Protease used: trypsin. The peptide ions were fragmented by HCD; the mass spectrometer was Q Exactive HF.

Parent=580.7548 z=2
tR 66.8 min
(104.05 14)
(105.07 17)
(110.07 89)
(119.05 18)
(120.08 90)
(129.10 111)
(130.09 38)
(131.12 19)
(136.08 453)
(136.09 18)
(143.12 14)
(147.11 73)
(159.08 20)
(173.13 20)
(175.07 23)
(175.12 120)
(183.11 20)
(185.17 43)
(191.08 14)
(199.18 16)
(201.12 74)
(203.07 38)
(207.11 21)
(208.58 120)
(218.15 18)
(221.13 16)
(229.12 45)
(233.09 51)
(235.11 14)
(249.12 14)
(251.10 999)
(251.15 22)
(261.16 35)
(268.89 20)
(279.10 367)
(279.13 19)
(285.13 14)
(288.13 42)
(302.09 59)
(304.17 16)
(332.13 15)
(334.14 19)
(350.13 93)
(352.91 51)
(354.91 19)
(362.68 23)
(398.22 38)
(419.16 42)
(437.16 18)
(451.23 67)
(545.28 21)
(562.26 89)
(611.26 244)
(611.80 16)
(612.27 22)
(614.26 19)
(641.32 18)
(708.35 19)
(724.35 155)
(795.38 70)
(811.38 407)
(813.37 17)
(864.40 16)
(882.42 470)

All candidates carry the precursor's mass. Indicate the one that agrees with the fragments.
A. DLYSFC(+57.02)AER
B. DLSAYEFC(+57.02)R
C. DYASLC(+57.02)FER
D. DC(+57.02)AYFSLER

Best fit: C
b and y ions that find a matching peak: 3 for A, 3 for B, 11 for C and 2 for D.

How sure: 0.99
Peaks accounted for: imm. F 120.08, imm. Y 136.08, AS internal 159.08, SL-CO internal 173.13, y1 175.12, SL-H2O internal 183.11, SL internal 201.12, YA-CO internal 207.11, YA internal 235.11, a2 251.10, b2 279.10, y2 304.17, b3-H2O 332.13, b3 350.13, y5++ 362.68, b4-H2O 419.16, b4 437.16, y3 451.23, y4 611.26, y5 724.35, y6 811.38, y7-H2O 864.40, y7 882.42